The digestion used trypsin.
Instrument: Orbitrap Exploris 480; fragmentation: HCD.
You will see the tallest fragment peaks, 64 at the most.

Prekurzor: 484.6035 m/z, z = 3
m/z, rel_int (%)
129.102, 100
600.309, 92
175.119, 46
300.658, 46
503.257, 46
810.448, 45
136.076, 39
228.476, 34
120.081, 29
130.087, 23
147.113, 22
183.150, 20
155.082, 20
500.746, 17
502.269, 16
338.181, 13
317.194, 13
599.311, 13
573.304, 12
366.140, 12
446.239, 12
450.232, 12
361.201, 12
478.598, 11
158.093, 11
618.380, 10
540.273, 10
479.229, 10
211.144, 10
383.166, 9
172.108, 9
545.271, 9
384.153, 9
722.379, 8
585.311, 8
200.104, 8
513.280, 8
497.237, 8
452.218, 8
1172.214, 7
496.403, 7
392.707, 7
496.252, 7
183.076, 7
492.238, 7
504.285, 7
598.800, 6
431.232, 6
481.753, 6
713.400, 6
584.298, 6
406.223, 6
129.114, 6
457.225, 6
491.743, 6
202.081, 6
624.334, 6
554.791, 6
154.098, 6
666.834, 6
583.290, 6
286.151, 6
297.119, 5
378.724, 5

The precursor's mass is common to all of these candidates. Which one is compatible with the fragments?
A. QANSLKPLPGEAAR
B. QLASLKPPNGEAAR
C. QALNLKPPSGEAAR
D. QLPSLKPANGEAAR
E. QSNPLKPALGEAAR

Candidate A: QANSLKPLPGEAAR. A count of matched b and y ions gives 9 for A, 4 for B, 6 for C, 4 for D and 5 for E.

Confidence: 0.99
What each peak is:
175.119	y1 +R
317.194	y3 +AA
446.239	y4 +E
503.257	y5 +G
600.309	y6 +P
300.658	y6^2
713.400	y7 +L
810.448	y8 +P
200.104	b2 +QA
158.093	y1-17
583.290	y6-17
183.076	b2-17
297.119	b3-17
383.166	b4-18
384.153	b4-17
496.252	b5-18
497.237	b5-17
722.379	b7-17
361.201	b7-18^2
172.108	a2
286.151	a3
478.598	precursor-18^3
155.082	internal PG
183.150	internal PL-28
202.081	internal NS
211.144	internal PL
129.114	immonium R